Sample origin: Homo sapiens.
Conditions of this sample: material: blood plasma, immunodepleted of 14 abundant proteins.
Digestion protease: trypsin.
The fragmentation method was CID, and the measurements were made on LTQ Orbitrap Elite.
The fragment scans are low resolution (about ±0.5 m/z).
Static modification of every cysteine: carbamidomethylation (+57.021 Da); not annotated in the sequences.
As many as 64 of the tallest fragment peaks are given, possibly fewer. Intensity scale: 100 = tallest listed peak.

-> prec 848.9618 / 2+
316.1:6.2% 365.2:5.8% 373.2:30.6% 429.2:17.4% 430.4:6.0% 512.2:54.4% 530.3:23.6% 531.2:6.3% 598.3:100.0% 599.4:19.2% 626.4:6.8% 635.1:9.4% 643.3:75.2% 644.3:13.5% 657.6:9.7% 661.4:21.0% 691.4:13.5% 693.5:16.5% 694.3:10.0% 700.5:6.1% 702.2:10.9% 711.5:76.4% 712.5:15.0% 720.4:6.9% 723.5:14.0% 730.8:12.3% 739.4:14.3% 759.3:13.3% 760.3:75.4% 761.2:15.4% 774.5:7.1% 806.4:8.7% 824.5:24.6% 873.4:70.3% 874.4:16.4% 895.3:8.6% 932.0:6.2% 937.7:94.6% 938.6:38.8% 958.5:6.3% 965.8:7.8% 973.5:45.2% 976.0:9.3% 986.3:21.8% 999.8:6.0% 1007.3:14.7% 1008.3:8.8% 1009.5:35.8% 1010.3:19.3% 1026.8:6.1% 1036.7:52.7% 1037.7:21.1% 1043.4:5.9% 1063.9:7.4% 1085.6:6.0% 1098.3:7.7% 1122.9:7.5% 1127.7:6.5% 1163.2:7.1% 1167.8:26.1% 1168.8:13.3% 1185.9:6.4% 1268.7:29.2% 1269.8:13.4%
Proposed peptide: [Formyl]-GDDITMVLILPKPEK
Confidence: highly likely, 90%
PTMs: formylation on the N-terminus
Precursor mass error: -1.6 ppm
Backbone bonds with an ion: 9 of 14
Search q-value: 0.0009
Source protein: Antithrombin-III (SERPINC1, P01008)
Neutral mass: 1695.909 Da
Peak assignments:
  373.2 y3+
  598.3 y5+
  711.5 y6+
  824.5 y7+
  937.7 y8+
  1036.7 y9+
  1167.8 y10+
  1268.7 y11+
  635.1 y11++
  691.4 y12++
  316.1 b3+
  429.2 b4+
  530.3 b5+
  661.4 b6+
  760.3 b7+
  873.4 b8+
  986.3 b9+
  693.5 y6-H2O+
  512.2 b5-H2O+
  643.3 b6-H2O+
  958.5 a9+
  806.4 y14++ or y7-H2O+
  531.2 b5+ isotope
  599.4 y5+ isotope
  644.3 b6-H2O+ isotope
  712.5 y6+ isotope
  761.2 b7+ isotope
  874.4 b8+ isotope
  938.6 y8+ isotope
  1037.7 y9+ isotope
  1168.8 y10+ isotope
  1269.8 y11+ isotope